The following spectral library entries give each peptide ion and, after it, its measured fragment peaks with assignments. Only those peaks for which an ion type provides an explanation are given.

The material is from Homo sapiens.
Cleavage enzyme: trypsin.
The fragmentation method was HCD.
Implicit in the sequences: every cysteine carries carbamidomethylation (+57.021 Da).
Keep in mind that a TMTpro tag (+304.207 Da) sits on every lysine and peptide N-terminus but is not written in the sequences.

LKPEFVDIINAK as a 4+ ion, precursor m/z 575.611
120.081	0.19 immonium F
199.108	0.02 PE-CO internal
227.103	0.04 PE internal
228.134	0.02 IN internal
305.216	0.07 intact tag
362.171	0.02 FVD internal
390.306	0.02 a1
418.301	0.09 b1
425.807	0.31 b2²⁺
451.322	0.32 y1
522.360	0.18 y2
538.854	0.35 b4²⁺
588.265	0.05 PEFVD internal
612.389	0.27 b5²⁺
619.376	0.10 y3-NH3
636.402	0.30 y3
661.922	0.07 b6²⁺
719.437	1.00 b7²⁺
732.458	0.03 y4-NH3
749.489	0.05 y4
775.977	0.09 b8²⁺
850.608	0.02 b2
How sure: 0.99